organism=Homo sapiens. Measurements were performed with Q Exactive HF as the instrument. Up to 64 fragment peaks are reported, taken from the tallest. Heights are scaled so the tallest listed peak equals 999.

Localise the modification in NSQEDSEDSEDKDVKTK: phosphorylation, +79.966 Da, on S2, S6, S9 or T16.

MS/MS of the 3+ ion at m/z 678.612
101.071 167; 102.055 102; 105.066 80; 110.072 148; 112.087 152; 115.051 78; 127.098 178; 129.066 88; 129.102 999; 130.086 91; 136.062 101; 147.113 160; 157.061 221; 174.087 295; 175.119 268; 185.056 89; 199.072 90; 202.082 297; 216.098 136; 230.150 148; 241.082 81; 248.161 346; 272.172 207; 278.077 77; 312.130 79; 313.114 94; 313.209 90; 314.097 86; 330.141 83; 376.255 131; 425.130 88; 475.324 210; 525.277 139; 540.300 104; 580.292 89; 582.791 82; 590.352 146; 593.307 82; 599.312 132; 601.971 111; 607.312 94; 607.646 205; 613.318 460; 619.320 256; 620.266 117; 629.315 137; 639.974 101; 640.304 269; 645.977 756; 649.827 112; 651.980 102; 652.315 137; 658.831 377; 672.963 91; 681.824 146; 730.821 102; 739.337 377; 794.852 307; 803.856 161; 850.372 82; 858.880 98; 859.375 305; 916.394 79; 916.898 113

The modified residue is S6: NSQEDS[Phospho]EDSEDKDVKTK. Compatible with y9++ at 525.277 and y10++ at 582.791: S6. Not compatible: S9. Take b2 at 202.082 and b3 at 330.141: this evidence fits S6 and not S2. The ions y2 at 248.161, y4 at 475.324 and y5 at 590.352 fit S6 and not T16.

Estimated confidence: 0.98
Annotation: 101.071 is imm Q, 102.055 is imm E, 129.102 is y1-H2O, 130.086 is y1-NH3, 147.113 is y1, 174.087 is a2, 185.056 is b2-NH3, 202.082 is b2, 230.150 is y2-H2O, 248.161 is y2, 312.130 is b3-H2O, 313.114 is b3-NH3, 330.141 is b3, 376.255 is y3, 475.324 is y4, 525.277 is y9++, 582.791 is y10++, 590.352 is y5, 681.824 is y12-H3PO4++, 739.337 is y13-H3PO4++, 803.856 is y14-H3PO4++